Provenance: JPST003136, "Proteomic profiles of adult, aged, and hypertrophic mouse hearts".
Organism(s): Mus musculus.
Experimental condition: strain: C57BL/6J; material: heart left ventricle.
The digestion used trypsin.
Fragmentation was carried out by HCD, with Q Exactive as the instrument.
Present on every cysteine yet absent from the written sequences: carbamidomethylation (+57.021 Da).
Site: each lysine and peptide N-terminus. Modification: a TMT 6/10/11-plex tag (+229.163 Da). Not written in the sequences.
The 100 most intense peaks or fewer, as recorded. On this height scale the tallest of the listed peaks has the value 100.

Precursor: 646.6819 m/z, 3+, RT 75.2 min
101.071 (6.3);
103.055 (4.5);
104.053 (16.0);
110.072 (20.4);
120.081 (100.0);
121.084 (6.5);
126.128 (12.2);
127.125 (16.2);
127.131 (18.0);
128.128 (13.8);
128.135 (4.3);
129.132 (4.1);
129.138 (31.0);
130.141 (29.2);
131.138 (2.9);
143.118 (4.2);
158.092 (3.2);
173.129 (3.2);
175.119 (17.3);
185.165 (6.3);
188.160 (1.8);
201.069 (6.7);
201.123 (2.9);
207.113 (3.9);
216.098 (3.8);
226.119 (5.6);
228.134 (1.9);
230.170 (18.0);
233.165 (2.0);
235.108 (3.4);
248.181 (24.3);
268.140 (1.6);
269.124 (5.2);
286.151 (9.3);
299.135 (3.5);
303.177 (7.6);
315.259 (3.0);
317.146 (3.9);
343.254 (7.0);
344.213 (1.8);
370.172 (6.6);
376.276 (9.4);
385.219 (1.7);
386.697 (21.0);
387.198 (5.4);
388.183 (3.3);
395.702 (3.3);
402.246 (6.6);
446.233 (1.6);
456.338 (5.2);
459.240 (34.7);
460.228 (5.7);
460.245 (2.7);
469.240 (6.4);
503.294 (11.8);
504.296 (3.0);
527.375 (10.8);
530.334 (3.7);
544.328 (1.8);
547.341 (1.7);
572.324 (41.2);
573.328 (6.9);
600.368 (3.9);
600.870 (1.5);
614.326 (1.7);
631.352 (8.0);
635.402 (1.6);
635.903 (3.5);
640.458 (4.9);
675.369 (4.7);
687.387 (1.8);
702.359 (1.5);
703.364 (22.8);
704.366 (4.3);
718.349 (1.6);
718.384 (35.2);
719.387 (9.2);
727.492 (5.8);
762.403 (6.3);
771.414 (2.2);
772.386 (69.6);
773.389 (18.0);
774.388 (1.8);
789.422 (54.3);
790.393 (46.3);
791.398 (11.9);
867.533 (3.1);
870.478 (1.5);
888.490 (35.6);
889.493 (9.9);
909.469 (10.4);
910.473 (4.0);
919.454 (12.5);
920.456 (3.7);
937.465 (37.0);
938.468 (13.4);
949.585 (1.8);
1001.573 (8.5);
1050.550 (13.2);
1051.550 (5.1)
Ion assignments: imm(F) (120.08) | b6-H2O (772.39) | y7 (789.42) | b6 (790.39) | b4 (572.32) | b7 (937.47) | y8 (888.49) | y6 (718.38) | b3 (459.24) | reporter ion (129.14) | reporter ion (130.14) | b5 (703.36) | y7-NH3^2 (386.70) | reporter ion (127.13) | cleaved tag (230.17) | b6-H2O isotope (773.39) | y1 (175.12) | reporter ion (127.13) | imm(M) (104.05) | reporter ion (128.13) | b7 isotope (938.47) | b8 (1050.55) | b7-H2O (919.45) | reporter ion (126.13) | b6 isotope (791.40) | y4 (503.29) | a7 (909.47) | y8 isotope (889.49) | y2-NH3 (286.15) | y6 isotope (719.39) | y9 (1001.57) | y5 (631.35) | y2 (303.18) | b4 isotope (573.33) | y3 (402.25) | imm(F) isotope (121.08) | imm(Q) (101.07) | a6 (762.40) | y7-NH3^2 isotope (387.20) | b8 isotope (1051.55) | a5 (675.37) | b5 isotope (704.37) | reporter ion (128.14) | reporter ion (129.13) | a7 isotope (910.47) | internal-SF-CO (207.11) | internal-SQT (317.15) | internal-SQ (216.10) | b7-H2O isotope (920.46) | internal-SQT-H2O (299.14) | internal-SF (235.11) | internal-ASQT (388.18) | y1-NH3 (158.09) | internal-TV-CO (173.13) | y4 isotope (504.30) | reporter ion (131.14) | internal-TV (201.12) | b3 isotope (460.25) | y7-H2O (771.41) | internal-VQ (228.13) | b6-H2O 2nd isotope (774.39) | a4 (544.33) | b2 (344.21) | y5-NH3 (614.33) | y3-NH3 (385.22) | y8-H2O (870.48)
Leading candidate: GGDLMSFLVASQTVQR
Chance of being right: 0.99
Next best: none close
Modified residues: only the fixed ones
Calculated monoisotopic mass: 1937.0243 Da
Precursor mass error: -0.2 ppm
Bonds covered: 14 of 15
From protein: Mitochondrial potassium channel ATP-binding subunit (Abcb8, Q9CXJ4)
Neutral mass: 1937.024 Da
Order taken from the database: G1-G2